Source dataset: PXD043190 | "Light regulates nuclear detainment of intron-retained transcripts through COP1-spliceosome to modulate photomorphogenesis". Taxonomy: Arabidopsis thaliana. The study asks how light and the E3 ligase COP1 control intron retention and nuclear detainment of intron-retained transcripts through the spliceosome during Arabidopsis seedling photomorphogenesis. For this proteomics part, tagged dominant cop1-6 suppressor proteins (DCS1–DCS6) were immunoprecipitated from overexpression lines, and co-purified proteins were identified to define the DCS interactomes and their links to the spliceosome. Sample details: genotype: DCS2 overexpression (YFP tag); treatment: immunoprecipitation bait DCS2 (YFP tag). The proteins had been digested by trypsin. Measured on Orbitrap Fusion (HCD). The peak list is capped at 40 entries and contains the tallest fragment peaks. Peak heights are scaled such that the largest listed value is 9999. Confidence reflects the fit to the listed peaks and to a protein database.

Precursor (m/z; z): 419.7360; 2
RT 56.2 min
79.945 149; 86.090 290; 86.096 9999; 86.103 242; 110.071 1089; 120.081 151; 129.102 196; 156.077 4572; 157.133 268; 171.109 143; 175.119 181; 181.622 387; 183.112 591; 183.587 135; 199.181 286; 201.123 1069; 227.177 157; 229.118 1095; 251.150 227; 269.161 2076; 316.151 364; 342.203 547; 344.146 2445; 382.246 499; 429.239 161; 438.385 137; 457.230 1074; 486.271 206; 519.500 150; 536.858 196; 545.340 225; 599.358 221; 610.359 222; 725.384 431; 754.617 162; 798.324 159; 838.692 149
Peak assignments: 156.08 is y_1 +H, 269.16 is y_2 +I, 382.25 is y_3 +I, 610.36 is y_5 +DI, 725.38 is y_6 +D, 229.12 is b_2 +ID, 344.15 is b_3 +D, 457.23 is b_4 +I, 251.15 is y_2-H2O, 201.12 is a_2, 316.15 is a_3, 199.18 is internal-II-CO, 227.18 is internal-II, 342.20 is internal-DII, 86.10 is Imm-L/I, 110.07 is Imm-H
ID: IDDIIIH (99%)
Mods: none; Molecular formula: C38H63N9O12; Theoretical neutral mass: 837.4596 Da; Error: -2.6 ppm; Intensity explained: 85%; Bond coverage: 6 of 6; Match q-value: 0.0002; Stretches of unproven order: none